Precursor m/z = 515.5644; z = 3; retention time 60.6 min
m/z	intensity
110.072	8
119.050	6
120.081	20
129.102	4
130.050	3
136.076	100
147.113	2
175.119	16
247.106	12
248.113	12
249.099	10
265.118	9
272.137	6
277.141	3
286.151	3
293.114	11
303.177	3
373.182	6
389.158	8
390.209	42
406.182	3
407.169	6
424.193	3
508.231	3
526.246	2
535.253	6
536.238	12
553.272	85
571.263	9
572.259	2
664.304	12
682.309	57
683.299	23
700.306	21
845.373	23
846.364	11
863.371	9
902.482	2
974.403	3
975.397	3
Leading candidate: QHGTFEYEYSQR
Confidence: 0.99
Calculated mass: 1543.6692 Da
Precursor mass error: +1.4 ppm
Bonds covered: 8 of 11
From protein: Splicing factor, proline- and glutamine-rich (SFPQ, P23246)
Residues: 482-493
Taxon: Homo sapiens
Residues the ladder does not order: Q1-T4
Peak identities: 136.076 immonium Y | 553.272 y(4) | 682.309 y(5) | 390.209 y(3) | 845.373 y(6) | 700.306 b(6) | 120.081 immonium F | 175.119 y(1) | 664.304 y(5)-H2O | 248.113 b(2)-H2O | 293.114 internal-EY | 249.099 b(2)-NH3 | 265.118 internal-EY-CO | 571.263 b(5) | 863.371 b(7) | 110.072 immonium H | 373.182 y(3)-NH3 | 407.169 b(4)-NH3 | 303.177 y(2) | 277.141 y(4)++ | 975.397 b(8)-NH3 | 424.193 b(4) | 286.151 y(2)-NH3 | 406.182 b(4)-H2O

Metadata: Sample from Homo sapiens. Experimental condition: material: peripheral blood mononuclear cell nuclear extract; treatment: none (nuclear proteome); extract: nuclear extract, FASP digest; method: label-free, SAX fractionation; fraction: SAX pH 8. Fragmentation type: HCD.